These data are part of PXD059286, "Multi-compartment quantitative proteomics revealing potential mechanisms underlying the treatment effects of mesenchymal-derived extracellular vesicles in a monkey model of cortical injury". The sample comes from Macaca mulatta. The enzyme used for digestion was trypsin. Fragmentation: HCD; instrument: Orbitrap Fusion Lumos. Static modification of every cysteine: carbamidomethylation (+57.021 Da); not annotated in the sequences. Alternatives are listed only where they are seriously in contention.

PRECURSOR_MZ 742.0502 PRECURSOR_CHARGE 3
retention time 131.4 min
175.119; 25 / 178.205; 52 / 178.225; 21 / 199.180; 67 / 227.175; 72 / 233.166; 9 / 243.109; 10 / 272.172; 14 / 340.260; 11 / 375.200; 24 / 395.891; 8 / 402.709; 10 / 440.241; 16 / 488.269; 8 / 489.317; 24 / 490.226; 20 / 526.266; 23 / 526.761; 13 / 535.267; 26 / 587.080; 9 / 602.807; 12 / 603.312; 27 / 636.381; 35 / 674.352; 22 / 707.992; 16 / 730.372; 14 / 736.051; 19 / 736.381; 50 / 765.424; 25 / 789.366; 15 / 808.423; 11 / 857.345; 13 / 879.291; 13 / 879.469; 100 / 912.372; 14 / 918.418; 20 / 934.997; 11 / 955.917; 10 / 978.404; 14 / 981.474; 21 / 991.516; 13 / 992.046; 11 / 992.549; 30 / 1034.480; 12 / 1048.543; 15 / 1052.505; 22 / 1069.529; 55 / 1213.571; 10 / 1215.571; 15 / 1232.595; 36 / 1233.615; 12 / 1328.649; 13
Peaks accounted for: 243.11 -> b2; 440.24 -> y7++; 488.27 -> y8-NH3++; 489.32 -> y4; 526.27 -> b9-H2O++; 526.76 -> b9-NH3++; 535.27 -> b9++; 636.38 -> y5; 730.37 -> b12++; 736.05 -> p-H2O+++; 736.38 -> p-NH3+++; 765.42 -> y6; 808.42 -> b7-NH3; 879.47 -> y7; 991.52 -> y16++; 992.55 -> y8; 1048.54 -> y17++; 1052.51 -> b9-NH3; 1069.53 -> b9; 1215.57 -> b10-NH3; 1232.60 -> b10; 1328.65 -> b11-NH3
First choice: QNLERAIEDYINEFSVRK (very strong, 99%)
Elemental formula: C97H154N28O32
Theoretical neutral mass: 2223.1284 Da
Precursor mass error: +0.2 ppm
Explained intensity: 49%
Cleavages seen: 8 of 17
Source protein: Complement component C9 (C9, F7GRY2)
Residues the ladder does not order: L3-D9, S15-K18